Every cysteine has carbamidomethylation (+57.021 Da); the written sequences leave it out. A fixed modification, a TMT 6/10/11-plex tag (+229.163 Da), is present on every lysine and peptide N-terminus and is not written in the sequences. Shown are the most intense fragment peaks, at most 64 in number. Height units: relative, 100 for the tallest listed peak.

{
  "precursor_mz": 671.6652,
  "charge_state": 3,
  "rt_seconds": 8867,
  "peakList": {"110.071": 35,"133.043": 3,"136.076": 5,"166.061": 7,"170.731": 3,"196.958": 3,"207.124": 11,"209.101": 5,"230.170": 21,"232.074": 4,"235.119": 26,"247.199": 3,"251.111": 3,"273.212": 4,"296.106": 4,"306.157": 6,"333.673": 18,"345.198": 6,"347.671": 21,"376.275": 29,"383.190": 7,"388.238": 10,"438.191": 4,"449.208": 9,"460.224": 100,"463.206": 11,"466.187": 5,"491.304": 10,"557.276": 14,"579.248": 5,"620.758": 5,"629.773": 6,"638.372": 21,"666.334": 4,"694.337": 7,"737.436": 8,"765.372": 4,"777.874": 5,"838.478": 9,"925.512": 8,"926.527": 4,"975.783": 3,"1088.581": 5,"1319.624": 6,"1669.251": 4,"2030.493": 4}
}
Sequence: DDPHACYSTVFDK
Match probability: 99%
Modified residues: only the fixed ones
Formula: C83[13C]8H135N19[15N]2O28S
Calculated mass: 2011.9715 Da
Explained intensity: 79%
Cleavages seen: 12 of 12
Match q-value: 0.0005
Species: Bos taurus
Residues whose order the peaks leave open: none
What each peak is: y1 at 376.275 | y2 at 491.304 | y3 at 638.372 | y4 at 737.436 | y5 at 838.478 | y6 at 925.512 | y7 at 1088.581 | b1 at 345.198 | b2 at 460.224 | b3 at 557.276 | b4 at 694.337 | b4 2+ at 347.671 | b5 at 765.372 | b5 2+ at 383.190 | b6 2+ at 463.206 | b8-H2O 2+ at 579.248 | b9-H2O 2+ at 629.773 | internal-PH-CO at 207.124 | internal-HA at 209.101 | internal-AC at 232.074 | internal-PH at 235.119 | internal-PHA at 306.157 | internal-PHAC at 466.187 | imm(H) at 110.071 | imm(C(cam)) at 133.043 | imm(Y) at 136.076 | whole tag at 230.170

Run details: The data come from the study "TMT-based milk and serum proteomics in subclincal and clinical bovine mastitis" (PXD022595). Species sampled: Bos taurus. Recorded for this sample: material: serum. Digest: trypsin. The data come from Q Exactive.